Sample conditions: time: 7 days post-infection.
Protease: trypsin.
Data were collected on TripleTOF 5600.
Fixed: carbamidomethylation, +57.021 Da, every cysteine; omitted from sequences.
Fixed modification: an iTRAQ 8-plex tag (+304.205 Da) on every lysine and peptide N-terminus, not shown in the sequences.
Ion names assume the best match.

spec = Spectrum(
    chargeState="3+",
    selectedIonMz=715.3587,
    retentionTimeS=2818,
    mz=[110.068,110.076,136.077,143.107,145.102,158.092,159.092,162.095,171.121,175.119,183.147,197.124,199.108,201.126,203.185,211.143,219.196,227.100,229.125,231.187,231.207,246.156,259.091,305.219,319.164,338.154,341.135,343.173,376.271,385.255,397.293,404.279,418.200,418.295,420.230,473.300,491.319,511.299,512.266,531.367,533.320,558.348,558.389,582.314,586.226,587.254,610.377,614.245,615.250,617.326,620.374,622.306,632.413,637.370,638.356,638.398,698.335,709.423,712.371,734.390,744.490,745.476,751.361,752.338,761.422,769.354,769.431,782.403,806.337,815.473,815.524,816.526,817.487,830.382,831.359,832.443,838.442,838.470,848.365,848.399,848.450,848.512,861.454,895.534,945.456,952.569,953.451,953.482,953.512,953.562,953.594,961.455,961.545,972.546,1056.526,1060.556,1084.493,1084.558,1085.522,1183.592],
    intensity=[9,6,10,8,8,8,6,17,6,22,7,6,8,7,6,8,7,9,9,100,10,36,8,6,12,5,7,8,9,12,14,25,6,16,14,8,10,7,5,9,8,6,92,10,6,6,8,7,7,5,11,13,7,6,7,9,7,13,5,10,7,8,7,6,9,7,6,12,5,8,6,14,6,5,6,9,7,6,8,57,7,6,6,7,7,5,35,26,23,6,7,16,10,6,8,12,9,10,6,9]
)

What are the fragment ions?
{"y1+": 175.119, "y2+": 246.156, "y5+": 622.306, "y7+": 848.399, "y8+": 961.455, "y9+": 1060.556, "b1+": 404.279, "b2+": 491.319, "b4+": 709.423, "b5+": 838.470, "b6+": 953.482, "b8+": 1183.592, "y1-NH3+": 158.092, "y2-NH3+": 229.125, "y3-H2O+": 343.173, "y7-H2O+": 830.382, "y7-NH3+": 831.359, "b2-H2O+": 473.300, "b3-H2O+": 620.374, "a3+": 610.377}

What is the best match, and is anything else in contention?
VSFAEDMVLPENFDAR
Estimated confidence: very strong

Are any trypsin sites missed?
No.

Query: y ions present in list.
y1, y2, y5, y7, y8 and y9.

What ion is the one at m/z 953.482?
The ion b6+ gives the peak at m/z 953.482; it corresponds to the first 6 residues (VSFAED), charge 1+.

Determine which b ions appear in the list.
b1, b2, b4, b5, b6 and b8.